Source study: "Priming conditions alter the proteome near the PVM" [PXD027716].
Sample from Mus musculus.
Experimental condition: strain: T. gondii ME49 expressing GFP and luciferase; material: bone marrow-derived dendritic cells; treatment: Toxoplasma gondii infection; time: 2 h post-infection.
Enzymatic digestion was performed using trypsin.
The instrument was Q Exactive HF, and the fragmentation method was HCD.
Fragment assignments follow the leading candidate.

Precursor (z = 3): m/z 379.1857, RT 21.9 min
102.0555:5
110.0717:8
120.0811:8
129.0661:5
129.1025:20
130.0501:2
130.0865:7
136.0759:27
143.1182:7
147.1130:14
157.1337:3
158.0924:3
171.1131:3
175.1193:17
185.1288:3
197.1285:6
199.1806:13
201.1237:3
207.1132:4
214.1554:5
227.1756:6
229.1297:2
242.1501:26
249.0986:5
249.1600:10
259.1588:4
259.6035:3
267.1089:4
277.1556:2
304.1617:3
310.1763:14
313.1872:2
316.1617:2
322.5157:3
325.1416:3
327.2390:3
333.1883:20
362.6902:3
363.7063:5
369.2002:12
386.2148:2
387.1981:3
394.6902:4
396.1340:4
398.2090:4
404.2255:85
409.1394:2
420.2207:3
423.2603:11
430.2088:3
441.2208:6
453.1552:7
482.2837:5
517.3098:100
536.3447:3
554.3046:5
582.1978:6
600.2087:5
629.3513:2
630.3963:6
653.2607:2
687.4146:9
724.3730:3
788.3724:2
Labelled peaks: 102.06 [a1], 110.07 [imm. H], 129.10 [y1-H2O], 130.09 [y1-NH3], 136.08 [imm. Y], 147.11 [y1], 249.10 [b2-H2O], 267.11 [b2], 310.18 [y2], 396.13 [b3-H2O], 423.26 [y3], 453.16 [b4-H2O], 536.34 [y4], 582.20 [b5-H2O], 600.21 [b5]
Ranking:
1) EHM(ox)GEILYK, 99%
Mods: oxidation on M3 | Calculated monoisotopic mass: 1134.5379 Da | Error: -2.4 ppm | Share of listed intensity explained: 24% | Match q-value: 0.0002 | Protein's organism: Mus musculus | Observed mass: 1134.535 Da | Order not fixed by the main ion series: E1-H2, M3-E5